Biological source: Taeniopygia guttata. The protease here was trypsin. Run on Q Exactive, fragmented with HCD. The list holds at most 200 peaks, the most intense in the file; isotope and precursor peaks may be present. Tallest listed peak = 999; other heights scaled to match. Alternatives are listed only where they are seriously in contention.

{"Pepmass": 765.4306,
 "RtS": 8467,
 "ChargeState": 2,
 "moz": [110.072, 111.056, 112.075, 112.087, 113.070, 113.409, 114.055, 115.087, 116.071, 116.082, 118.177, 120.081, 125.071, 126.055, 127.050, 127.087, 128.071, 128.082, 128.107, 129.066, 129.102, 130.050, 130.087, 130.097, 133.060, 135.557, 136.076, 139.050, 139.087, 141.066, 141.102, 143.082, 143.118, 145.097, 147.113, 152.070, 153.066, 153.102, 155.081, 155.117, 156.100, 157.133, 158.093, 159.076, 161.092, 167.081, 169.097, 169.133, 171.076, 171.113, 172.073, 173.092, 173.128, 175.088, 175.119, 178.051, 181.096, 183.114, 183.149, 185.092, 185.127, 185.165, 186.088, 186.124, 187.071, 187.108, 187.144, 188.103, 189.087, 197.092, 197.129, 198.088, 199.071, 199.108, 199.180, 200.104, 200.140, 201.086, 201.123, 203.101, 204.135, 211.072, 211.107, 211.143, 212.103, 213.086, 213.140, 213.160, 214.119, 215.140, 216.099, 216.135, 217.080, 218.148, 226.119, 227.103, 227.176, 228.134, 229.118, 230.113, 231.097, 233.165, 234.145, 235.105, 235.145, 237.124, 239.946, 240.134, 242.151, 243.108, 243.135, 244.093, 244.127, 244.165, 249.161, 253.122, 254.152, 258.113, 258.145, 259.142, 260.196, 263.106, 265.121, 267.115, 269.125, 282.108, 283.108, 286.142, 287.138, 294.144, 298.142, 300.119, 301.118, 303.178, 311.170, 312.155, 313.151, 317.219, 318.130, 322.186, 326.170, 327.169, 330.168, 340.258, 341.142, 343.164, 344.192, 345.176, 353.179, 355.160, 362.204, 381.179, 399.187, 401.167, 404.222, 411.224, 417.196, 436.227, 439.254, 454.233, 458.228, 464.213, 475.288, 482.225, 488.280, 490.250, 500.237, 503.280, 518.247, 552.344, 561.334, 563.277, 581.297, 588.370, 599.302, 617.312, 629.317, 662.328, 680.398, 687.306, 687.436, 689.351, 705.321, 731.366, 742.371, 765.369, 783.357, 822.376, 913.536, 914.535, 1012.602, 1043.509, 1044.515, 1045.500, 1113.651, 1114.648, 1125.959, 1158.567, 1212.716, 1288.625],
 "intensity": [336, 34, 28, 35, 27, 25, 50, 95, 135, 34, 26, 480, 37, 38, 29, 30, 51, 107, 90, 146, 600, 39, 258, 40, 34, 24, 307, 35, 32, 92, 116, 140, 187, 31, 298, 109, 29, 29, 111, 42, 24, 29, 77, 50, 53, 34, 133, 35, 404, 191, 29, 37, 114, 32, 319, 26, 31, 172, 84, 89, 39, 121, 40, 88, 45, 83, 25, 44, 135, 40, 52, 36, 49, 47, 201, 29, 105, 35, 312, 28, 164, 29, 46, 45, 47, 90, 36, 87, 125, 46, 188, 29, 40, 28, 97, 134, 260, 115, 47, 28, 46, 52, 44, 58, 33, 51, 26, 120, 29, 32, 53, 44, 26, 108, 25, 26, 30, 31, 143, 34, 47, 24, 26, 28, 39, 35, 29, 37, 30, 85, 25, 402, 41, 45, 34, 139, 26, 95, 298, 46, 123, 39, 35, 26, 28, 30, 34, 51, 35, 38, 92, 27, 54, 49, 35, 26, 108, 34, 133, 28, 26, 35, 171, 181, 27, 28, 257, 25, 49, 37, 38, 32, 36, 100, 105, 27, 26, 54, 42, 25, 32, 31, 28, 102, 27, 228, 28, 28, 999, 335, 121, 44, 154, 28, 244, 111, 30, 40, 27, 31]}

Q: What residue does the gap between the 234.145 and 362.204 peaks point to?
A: The observed gap, 128.059, agrees with the residue mass of glutamine (Q), 128.059.

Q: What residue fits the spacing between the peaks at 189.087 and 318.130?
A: A difference of 129.043 is observed; it matches glutamate (E), residue mass 129.043.

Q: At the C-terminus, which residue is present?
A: Residue: lysine (K).

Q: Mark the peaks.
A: 129.102 -> y1-H2O, 130.087 -> y1-NH3, 147.113 -> y1, 161.092 -> a2, 171.076 -> b2-H2O, 189.087 -> b2, 216.135 -> y2-H2O, 234.145 -> y2, 300.119 -> b3-H2O, 312.155 -> TEV-H2O internal, 318.130 -> b3, 326.170 -> VPE internal, 330.168 -> TEV internal, 344.192 -> y3-H2O, 345.176 -> y3-NH3, 362.204 -> y3, 399.187 -> b4-H2O, 417.196 -> b4, 439.254 -> PEVL internal, 475.288 -> y4, 490.250 -> a5, 500.237 -> b5-H2O, 518.247 -> b5, 588.370 -> y5, 599.302 -> b6-H2O, 617.312 -> b6, 680.398 -> PEVLLQ internal, 687.436 -> y6, 913.536 -> y8, 914.535 -> y8 M+1, 1012.602 -> y9, 1113.651 -> y10, 1114.648 -> y10 M+1, 1212.716 -> y11

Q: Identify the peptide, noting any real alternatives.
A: STEVTVPEVLLQSK - 90%

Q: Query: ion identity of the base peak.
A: Peak m/z 913.536 -> y8: the last 8 residues (PEVLLQSK), charge 1+.

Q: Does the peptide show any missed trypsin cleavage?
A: There are none.

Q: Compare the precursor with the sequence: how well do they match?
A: The deviation from the calculated m/z of 765.4247 is +7.7 ppm.

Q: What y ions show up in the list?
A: y1, y2, y3, y4, y5, y6, y8, y9, y10 and y11.